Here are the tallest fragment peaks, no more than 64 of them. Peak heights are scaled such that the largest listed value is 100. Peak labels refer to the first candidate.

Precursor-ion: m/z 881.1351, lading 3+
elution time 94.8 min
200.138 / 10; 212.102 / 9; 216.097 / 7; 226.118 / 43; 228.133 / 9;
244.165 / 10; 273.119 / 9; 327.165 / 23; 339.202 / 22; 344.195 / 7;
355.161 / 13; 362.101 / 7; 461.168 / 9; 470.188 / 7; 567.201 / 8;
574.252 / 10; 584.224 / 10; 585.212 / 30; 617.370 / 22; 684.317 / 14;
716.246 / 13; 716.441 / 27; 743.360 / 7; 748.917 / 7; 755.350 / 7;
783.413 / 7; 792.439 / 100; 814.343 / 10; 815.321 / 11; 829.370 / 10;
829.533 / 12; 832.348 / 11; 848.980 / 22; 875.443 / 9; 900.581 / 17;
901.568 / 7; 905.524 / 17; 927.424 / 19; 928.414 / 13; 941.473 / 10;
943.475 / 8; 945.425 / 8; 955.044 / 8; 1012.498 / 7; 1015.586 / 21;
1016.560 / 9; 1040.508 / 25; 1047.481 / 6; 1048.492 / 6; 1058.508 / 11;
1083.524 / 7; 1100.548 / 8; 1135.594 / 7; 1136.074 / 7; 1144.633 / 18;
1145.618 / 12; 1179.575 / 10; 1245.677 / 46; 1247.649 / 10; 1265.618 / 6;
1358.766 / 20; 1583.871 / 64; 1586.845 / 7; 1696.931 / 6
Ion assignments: 617.370: y5, 716.441: y6, 829.533: y7, 1015.586: y9, 1144.633: y10, 1245.677: y11, 1358.766: y12, 1583.871: y14, 792.439: y14^2, 1696.931: y15, 848.980: y15^2, 905.524: y16^2, 955.044: y17^2, 1135.594: y20^2, 216.097: b2, 273.119: b3, 832.348: b8, 945.425: b9, 1058.508: b10, 200.138: y3-17^2, 355.161: b4-17, 470.188: b5-17, 584.224: b6-18, 585.212: b6-17, 716.246: b7-17, 814.343: b8-18, 815.321: b8-17, 927.424: b9-18, 928.414: b9-17, 1040.508: b10-18, 1265.618: b12-18, 875.443: parent-17^3, 226.118: internal-PQ, 228.133: internal-NL, 339.202: internal-LPQ, 362.101: internal-DDM, 461.168: internal-VDDM, 684.317: internal-PQITED
Peptide: QSGVDDMVLLPQITEDAIVSNLRK
Probability: 99%
PTMs: none | Theoretical neutral mass: 2640.3793 Da | Share of listed intensity explained: 75% | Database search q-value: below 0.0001 | Protein: Myosin IF (Myo1f, Q8CG29) | Position in protein: 16-39 | Species: Mus musculus | Precursor neutral mass: 2640.383 Da

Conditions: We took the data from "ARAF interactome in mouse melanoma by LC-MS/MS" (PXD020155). Sample: Mus musculus. Recorded for this sample: strain: NRAS-mutated mouse melanoma cells; material: cultured melanoma cells; medium: HAM F-12 with 10% fetal bovine serum; extract: anti-ARAF immunoprecipitation, on-bead tryptic digest. Protease used: trypsin. Tandem mass spectra were obtained on Q Exactive HF-X by means of HCD fragmentation.